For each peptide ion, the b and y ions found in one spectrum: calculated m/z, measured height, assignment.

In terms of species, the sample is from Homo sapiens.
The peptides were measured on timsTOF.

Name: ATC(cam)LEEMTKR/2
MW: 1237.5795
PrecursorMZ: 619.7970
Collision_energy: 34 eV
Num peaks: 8
303.2139 54 y2+
404.2616 32 y3+
535.3021 42 y4+
664.3447 35 y5+
704.2920 26 b6+
793.3873 100 y6+
906.4713 48 y7+
1066.5020 26 y8+

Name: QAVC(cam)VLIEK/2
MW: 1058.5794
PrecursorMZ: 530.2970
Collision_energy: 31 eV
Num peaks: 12
276.1554 72 y2+
299.1714 64 b3+
389.2395 52 y3+
459.2020 77 b4+
502.3235 100 y4+
558.2704 65 b5+
601.3920 60 y5+
761.4226 73 y6+
784.4386 17 b7+
860.4910 63 y7+
913.4811 41 b8+
931.5281 7 y8+

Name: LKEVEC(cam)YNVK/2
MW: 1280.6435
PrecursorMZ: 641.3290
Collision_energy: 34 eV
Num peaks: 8
371.2289 74 b3+
470.2973 52 b4+
683.3181 100 y5+
812.3607 43 y6+
911.4291 53 y7+
1040.4717 39 y8+
1135.5452 32 b9+
1168.5667 26 y9+

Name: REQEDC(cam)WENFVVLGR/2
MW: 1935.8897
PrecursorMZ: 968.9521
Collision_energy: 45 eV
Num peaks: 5
345.2245 36 y3+
658.2791 100 b5+
804.4727 7 y7+
818.3098 35 b6+
1394.5430 29 b10+

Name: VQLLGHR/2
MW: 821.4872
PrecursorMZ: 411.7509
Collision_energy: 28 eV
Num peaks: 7
312.1779 27 y2+
341.2183 26 b3+
369.1993 51 y3+
482.2834 100 y4+
595.3674 79 y5+
648.3828 23 b6+
723.4260 67 y6+

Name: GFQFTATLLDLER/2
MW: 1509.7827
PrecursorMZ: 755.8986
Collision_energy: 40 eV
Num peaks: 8
532.2725 67 y4+
581.2719 60 b5+
645.3566 46 y5+
652.3090 100 b6+
758.4407 48 y6+
859.4883 49 y7+
930.5255 88 y8+
1031.5731 57 y9+